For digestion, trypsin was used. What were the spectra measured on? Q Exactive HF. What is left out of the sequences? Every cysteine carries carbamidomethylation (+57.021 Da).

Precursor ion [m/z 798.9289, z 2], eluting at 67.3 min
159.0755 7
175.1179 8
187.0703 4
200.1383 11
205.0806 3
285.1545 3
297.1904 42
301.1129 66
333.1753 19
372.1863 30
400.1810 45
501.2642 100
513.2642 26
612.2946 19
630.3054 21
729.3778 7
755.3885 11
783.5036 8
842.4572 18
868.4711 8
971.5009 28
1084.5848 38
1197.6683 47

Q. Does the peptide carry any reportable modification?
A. Modifications to report: none.

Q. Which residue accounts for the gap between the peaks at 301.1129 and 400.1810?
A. Gap 99.0681: valine (V), residue mass 99.0684.

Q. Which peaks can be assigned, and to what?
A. 205.0806 [y2+]; 333.1753 [y3+]; 501.2642 [y5+]; 630.3054 [y6+]; 729.3778 [y7+]; 842.4572 [y8+]; 971.5009 [y9+]; 1084.5848 [y10+]; 1197.6683 [y11+]; 187.0703 [b2+]; 301.1129 [b4+]; 400.1810 [b5+]; 513.2642 [b6+]; 755.3885 [b8+]; 868.4711 [b9+]; 612.2946 [y6-H2O+]; 159.0755 [a2+]; 372.1863 [a5+]; 200.1383 [AK internal]; 285.1545 [AGGV internal]; 297.1904 [PAK internal]

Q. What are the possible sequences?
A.
- DAGGVLLELVEPAKDA	99%

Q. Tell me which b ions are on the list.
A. b2, b4, b5, b6, b8 and b9.

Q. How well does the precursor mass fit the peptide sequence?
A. Calc. m/z 798.9276, error +1.6 ppm.

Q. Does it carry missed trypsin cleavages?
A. No cut occurred after K14, so the count is 1.

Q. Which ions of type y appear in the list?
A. y2, y3, y5, y6, y7, y8, y9, y10 and y11.